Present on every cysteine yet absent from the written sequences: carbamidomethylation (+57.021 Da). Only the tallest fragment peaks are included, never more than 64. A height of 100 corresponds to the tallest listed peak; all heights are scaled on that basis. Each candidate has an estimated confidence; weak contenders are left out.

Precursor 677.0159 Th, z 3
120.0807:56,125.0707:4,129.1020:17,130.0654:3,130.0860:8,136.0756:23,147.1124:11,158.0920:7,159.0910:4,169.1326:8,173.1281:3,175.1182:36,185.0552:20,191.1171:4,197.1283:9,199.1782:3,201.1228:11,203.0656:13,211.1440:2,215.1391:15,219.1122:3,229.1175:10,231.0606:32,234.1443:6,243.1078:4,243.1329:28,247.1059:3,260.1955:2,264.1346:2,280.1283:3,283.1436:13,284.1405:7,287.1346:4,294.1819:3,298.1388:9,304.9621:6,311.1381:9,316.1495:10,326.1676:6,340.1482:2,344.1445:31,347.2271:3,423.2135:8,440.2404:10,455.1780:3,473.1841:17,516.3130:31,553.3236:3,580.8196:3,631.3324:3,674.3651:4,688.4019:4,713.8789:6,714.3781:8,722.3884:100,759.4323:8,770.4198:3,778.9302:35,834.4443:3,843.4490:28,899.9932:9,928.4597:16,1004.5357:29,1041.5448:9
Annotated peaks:
y11^2+: 722.3884
y1: 175.1182
y12^2+: 778.9302
b2: 231.0606
y4: 516.3130
b3: 344.1445
y8: 1004.5357
LE internal: 243.1329
y13^2+: 843.4490
Imm-Y: 136.0756
b4: 473.1841
LE-CO internal: 215.1391
a2: 203.0656
DL-CO internal: 201.1228
a3: 316.1495
PWR internal: 440.2404
DL internal: 229.1175
y14^2+: 899.9932
y11-NH3^2+ M+1: 714.3781
PW internal: 284.1405
y1-NH3: 158.0920
y11-NH3^2+: 713.8789
Imm-W: 159.0910
y2-NH3: 287.1346
y5: 631.3324
y9^2+: 580.8196
b4-H2O: 455.1780
LPWR internal: 553.3236
y13-H2O^2+: 834.4443
y12-NH3^2+: 770.4198
LP internal: 211.1440
Proposed sequence: DDLELPWRPLYDLVER - 0.99
Modified residues: none
Chemical formula: C93H141N23O28
Explained intensity: 66%
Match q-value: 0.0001
Source protein: Proteasome activator complex subunit 4 (Psme4, Q5SSW2)
Residues whose order the peaks leave open: P6-W7, P9-Y11, L13-E15

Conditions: The sample was obtained from Mus musculus. The sample: material: male germ cells; fraction: fraction 3. Peptides were produced with trypsin as the protease. Instrument and fragmentation method: Q Exactive HF, HCD.